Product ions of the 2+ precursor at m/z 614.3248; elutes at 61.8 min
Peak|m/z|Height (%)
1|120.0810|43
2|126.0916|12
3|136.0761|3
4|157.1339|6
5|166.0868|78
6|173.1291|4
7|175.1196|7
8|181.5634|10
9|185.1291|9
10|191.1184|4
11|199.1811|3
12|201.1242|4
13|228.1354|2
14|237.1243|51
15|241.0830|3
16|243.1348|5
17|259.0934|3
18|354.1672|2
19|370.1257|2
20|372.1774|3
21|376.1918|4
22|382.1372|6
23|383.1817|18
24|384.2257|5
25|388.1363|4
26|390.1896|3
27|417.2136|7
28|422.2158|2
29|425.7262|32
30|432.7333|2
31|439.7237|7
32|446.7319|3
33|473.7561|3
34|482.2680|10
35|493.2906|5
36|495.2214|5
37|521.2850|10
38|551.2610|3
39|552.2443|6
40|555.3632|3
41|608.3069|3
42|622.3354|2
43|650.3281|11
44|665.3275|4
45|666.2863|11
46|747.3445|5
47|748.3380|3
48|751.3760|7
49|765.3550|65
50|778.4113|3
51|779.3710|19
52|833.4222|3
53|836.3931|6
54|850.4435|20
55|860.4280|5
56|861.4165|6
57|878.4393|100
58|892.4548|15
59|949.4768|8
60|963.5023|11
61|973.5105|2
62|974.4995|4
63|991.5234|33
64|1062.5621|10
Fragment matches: immonium F = 120.08, immonium K(ac)-NH3 = 126.09, int. LA-CO = 157.13, y1 = 166.09, int. LA = 185.13, y2 = 237.12, int. HED = 382.14, b6++ = 383.18, b3 = 384.23, int. NK(+42.01)H = 422.22, b7++ = 439.72, a4 = 493.29, int. HEDI = 495.22, b4 = 521.29, int. NK(+42.01)HE = 551.26, int. K(+42.01)HED = 552.24, a5 = 622.34, b5 = 650.33, b6-H2O = 747.34, b6 = 765.36, a7 = 850.44, b7-H2O = 860.43, b7-NH3 = 861.42, b7 = 878.44, b8-H2O = 973.51, b8-NH3 = 974.50, b8 = 991.52, b9 = 1062.56
Peptide: VNK(+42.01)HEDILAF (99%)
Chemical formula: C56H86N14O17; Precursor mass error: +4.5 ppm; Matched intensity: 71%; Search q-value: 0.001; Protein: Ornithine carbamoyltransferase (ARG3, P05150); Precursor neutral mass: 1226.635 Da; Residues the ladder does not order: V1-K3

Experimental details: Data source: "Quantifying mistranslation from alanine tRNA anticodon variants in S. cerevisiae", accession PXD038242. The sample under study is from Saccharomyces cerevisiae. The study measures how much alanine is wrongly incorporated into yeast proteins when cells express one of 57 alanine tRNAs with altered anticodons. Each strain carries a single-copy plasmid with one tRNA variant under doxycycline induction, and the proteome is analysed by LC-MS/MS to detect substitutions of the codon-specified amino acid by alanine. Bead-beating lysis, reduction/alkylation, LysC digestion (or Sulfo-NHS acetylation plus trypsin for Lys variants), C18 stage-tip desalting; C18 nanoLC 95-min gradient, Orbitrap Eclipse data-dependent HCD MS/MS. Recorded for this sample: material: cells; medium: medium lacking leucine and uracil. Cleavage enzyme: trypsin. The mass spectrometer used was Orbitrap Eclipse, with HCD as the fragmentation method.